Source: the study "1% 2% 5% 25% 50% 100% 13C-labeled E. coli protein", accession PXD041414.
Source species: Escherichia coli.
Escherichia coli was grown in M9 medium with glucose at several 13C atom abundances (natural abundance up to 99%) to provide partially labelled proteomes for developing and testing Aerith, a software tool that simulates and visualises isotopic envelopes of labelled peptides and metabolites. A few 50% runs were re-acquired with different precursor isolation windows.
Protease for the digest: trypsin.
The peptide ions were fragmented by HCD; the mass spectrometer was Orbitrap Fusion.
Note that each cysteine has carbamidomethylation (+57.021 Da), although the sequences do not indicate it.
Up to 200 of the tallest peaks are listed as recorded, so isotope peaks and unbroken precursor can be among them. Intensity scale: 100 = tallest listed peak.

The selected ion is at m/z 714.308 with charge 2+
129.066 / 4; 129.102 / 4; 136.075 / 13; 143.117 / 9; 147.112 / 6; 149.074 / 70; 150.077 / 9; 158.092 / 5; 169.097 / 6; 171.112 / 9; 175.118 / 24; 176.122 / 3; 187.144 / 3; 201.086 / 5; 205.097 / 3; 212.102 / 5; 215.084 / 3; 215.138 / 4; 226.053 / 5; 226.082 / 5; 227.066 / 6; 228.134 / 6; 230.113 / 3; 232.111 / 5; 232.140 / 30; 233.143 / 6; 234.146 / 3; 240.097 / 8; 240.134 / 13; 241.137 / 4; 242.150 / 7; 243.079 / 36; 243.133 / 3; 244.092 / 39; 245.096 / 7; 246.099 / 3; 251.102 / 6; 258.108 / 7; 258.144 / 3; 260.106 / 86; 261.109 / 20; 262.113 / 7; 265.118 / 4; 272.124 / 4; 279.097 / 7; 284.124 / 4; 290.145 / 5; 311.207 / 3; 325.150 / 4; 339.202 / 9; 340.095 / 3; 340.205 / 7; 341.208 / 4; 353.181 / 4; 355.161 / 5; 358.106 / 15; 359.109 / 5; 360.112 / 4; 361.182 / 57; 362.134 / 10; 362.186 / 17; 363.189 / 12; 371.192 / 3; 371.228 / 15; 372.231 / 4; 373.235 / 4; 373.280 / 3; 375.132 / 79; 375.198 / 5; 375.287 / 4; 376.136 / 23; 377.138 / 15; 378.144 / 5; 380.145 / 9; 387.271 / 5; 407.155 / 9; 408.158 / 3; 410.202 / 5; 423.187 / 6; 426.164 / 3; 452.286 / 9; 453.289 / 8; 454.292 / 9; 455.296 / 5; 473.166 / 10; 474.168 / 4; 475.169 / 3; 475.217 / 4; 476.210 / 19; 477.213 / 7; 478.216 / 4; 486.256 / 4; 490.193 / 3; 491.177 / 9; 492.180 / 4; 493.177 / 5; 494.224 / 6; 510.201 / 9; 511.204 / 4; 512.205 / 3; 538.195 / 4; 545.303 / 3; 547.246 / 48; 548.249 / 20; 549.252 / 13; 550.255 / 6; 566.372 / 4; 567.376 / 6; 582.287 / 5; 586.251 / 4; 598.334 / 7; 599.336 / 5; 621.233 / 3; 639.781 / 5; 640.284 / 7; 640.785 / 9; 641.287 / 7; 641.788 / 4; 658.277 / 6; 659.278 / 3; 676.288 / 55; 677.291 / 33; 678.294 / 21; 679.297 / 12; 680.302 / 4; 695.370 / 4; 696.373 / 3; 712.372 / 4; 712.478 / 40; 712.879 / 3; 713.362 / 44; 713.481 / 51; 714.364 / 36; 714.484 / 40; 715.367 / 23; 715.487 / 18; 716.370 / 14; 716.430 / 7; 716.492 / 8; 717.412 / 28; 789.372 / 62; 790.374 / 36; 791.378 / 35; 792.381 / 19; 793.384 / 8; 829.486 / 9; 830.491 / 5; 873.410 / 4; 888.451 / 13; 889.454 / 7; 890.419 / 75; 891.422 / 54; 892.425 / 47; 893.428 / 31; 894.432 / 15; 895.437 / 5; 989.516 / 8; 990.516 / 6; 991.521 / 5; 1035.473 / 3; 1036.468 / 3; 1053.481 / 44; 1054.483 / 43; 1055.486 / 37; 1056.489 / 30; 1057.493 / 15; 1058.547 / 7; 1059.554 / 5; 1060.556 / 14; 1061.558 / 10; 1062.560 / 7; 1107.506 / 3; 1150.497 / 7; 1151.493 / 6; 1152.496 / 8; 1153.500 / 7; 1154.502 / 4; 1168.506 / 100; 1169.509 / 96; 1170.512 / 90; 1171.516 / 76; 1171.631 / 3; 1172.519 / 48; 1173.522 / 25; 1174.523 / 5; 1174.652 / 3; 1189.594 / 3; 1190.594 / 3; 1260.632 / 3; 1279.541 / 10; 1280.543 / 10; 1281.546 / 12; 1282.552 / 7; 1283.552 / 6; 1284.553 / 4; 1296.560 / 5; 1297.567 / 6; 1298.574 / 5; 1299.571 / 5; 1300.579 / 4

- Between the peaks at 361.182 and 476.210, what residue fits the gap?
  The residue matching the gap of 115.028 is aspartate (D), residue mass 115.027.

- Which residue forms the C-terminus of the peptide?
  That is arginine (R).

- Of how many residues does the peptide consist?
  Length: 12 residues.

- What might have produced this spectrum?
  {"MQDYTLEADEGR": "almost certain, 99%"}

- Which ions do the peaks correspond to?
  [(136.08, "imm(Y)"), (158.09, "y(1)-NH3"), (175.12, "y(1)"), (176.12, "y(1)+i"), (187.14, "int(TL-CO)"), (201.09, "int(EA)"), (215.14, "int(TL)"), (232.11, "a(2)"), (232.14, "y(2)"), (233.14, "y(2)+i"), (243.08, "b(2)-NH3"), (243.13, "int(LE)"), (244.09, "int(QD)"), (245.10, "int(QD)+i"), (251.10, "int(DY-CO)"), (260.11, "b(2)"), (261.11, "b(2)+i"), (262.11, "b(2)+2i"), (265.12, "int(YT)"), (279.10, "int(DY)"), (358.11, "b(3)-NH3"), (359.11, "b(3)-NH3+i"), (361.18, "y(3)"), (362.13, "int(DYT-H2O)"), (362.19, "y(3)+i"), (375.13, "b(3)"), (376.14, "b(3)+i"), (380.15, "int(DYT)"), (407.16, "int(QDY)"), (408.16, "int(QDY)+i"), (476.21, "y(4)"), (477.21, "y(4)+i"), (478.22, "y(4)+2i"), (510.20, "a(4)"), (511.20, "a(4)+i"), (538.20, "b(4)"), (547.25, "y(5)"), (548.25, "y(5)+i"), (549.25, "y(5)+2i"), (550.26, "y(5)+3i"), (621.23, "b(5)-H2O"), (639.78, "y(11)-H2O(2+)"), (640.28, "y(11)-H2O(2+)+i"), (640.79, "y(11)-H2O(2+)+2i"), (641.29, "y(11)-H2O(2+)+3i"), (658.28, "y(6)-H2O"), (659.28, "y(6)-H2O+i"), (676.29, "y(6)"), (677.29, "y(6)+i"), (678.29, "y(6)+2i"), (679.30, "y(6)+3i"), (789.37, "y(7)"), (790.37, "y(7)+i"), (791.38, "y(7)+2i"), (792.38, "y(7)+3i"), (890.42, "y(8)"), (891.42, "y(8)+i"), (892.43, "y(8)+2i"), (893.43, "y(8)+3i"), (1035.47, "y(9)-H2O"), (1036.47, "y(9)-H2O+i"), (1053.48, "y(9)"), (1054.48, "y(9)+i"), (1055.49, "y(9)+2i"), (1056.49, "y(9)+3i"), (1150.50, "y(10)-H2O"), (1151.49, "y(10)-H2O+i"), (1152.50, "y(10)-H2O+2i"), (1153.50, "y(10)-H2O+3i"), (1168.51, "y(10)"), (1169.51, "y(10)+i"), (1170.51, "y(10)+2i"), (1171.52, "y(10)+3i"), (1279.54, "y(11)-NH3"), (1280.54, "y(11)-NH3+i"), (1281.55, "y(11)-NH3+2i"), (1282.55, "y(11)-NH3+3i"), (1296.56, "y(11)"), (1297.57, "y(11)+i"), (1298.57, "y(11)+2i"), (1299.57, "y(11)+3i")]